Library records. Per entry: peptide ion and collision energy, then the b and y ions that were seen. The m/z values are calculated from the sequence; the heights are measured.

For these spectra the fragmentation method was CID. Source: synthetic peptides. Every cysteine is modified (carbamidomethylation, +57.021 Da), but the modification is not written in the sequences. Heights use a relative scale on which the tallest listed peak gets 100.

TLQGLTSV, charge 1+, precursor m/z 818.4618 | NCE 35
306.166 [4%] = y3
343.198 [9%] = b3
400.219 [10%] = b4
419.250 [3%] = y4
476.271 [22%] = y5
513.303 [94%] = b5
604.330 [94%] = y6
614.351 [100%] = b6
701.383 [94%] = b7

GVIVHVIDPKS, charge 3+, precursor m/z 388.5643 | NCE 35
157.097 [7%] = b2
270.181 [2%] = b3
331.198 [14%] = y3
398.222 [1%] = y7^2+
417.248 [7%] = b8^2+
446.225 [1%] = y4
447.756 [8%] = y8^2+
504.298 [100%] = y9^2+

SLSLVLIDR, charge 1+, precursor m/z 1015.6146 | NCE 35
288.155 [6%] = b3
290.146 [4%] = y2
401.239 [17%] = b4
403.230 [31%] = y3
500.308 [54%] = b5
516.314 [44%] = y4
613.392 [100%] = b6
615.382 [46%] = y5
726.476 [29%] = b7
728.466 [73%] = y6
815.499 [75%] = y7
841.503 [8%] = b8
928.583 [25%] = y8

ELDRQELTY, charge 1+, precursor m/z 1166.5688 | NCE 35
514.262 [11%] = b4
642.321 [5%] = b5
771.363 [25%] = b6
809.415 [100%] = y6
884.447 [8%] = b7
924.442 [6%] = y7
985.495 [23%] = b8
1037.526 [29%] = y8

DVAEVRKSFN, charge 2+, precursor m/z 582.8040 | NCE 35
215.103 [19%] = b2
280.129 [1%] = y2
286.140 [18%] = b3
326.182 [3%] = y5^2+
367.161 [2%] = y3
375.716 [15%] = y6^2+
415.182 [39%] = b4
440.238 [10%] = y7^2+
443.243 [2%] = b8^2+
475.756 [100%] = y8^2+
495.256 [3%] = y4
514.251 [15%] = b5
516.777 [6%] = b9^2+
525.291 [53%] = y9^2+
651.357 [75%] = y5
670.352 [2%] = b6
750.426 [54%] = y6
798.447 [3%] = b7
879.468 [19%] = y7
885.479 [1%] = b8
950.505 [20%] = y8

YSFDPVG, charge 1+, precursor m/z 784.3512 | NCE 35
251.103 [4%] = b2
272.160 [48%] = y3
387.187 [16%] = y4
513.198 [43%] = b4
534.256 [13%] = y5
610.251 [14%] = b5
621.288 [4%] = y6
709.319 [100%] = b6

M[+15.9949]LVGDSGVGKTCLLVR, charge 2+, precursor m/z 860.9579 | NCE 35
360.195 [20%] = b3
500.355 [10%] = y4
532.244 [20%] = b5
595.340 [40%] = y11^2+
660.386 [20%] = y5
681.364 [40%] = y13^2+
730.898 [70%] = y14^2+
761.434 [60%] = y6
775.365 [20%] = b8
787.440 [20%] = y15^2+
832.387 [10%] = b9
889.529 [10%] = y7
946.550 [80%] = y8
1045.619 [10%] = y9
1102.640 [30%] = y10
1189.672 [100%] = y11
1361.721 [50%] = y13
1460.789 [10%] = y14
1546.797 [10%] = b15

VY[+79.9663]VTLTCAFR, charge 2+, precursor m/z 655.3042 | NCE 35
322.187 [10%] = y2
343.105 [73%] = b2
393.224 [12%] = y3
442.174 [55%] = b3
543.221 [34%] = b4
553.255 [49%] = y4
605.770 [4%] = y9^2+
757.353 [13%] = b6
767.387 [54%] = y6
868.435 [100%] = y7
917.384 [4%] = b7
967.503 [92%] = y8
988.421 [6%] = b8
1135.489 [6%] = b9
1210.533 [8%] = y9

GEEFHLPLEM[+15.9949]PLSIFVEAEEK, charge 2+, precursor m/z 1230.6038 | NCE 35
476.235 [2%] = y4
600.241 [6%] = b5
605.278 [5%] = y5
704.346 [3%] = y6
713.325 [48%] = b6
805.400 [3%] = b14^2+
851.415 [12%] = y7
874.445 [2%] = y15^2+
923.462 [3%] = b8
999.516 [7%] = y17^2+
1051.531 [5%] = y9
1052.505 [8%] = b9
1073.050 [4%] = y18^2+
1137.572 [6%] = y19^2+
1199.540 [100%] = b10
1202.093 [1%] = y20^2+
1261.667 [12%] = y11
1408.703 [1%] = y12
1409.677 [4%] = b12
1496.709 [4%] = b13
1537.745 [4%] = y13
1609.793 [8%] = b14
1650.829 [2%] = y14
1747.882 [73%] = y15
1756.861 [4%] = b15
1855.930 [3%] = b16
1860.966 [3%] = y16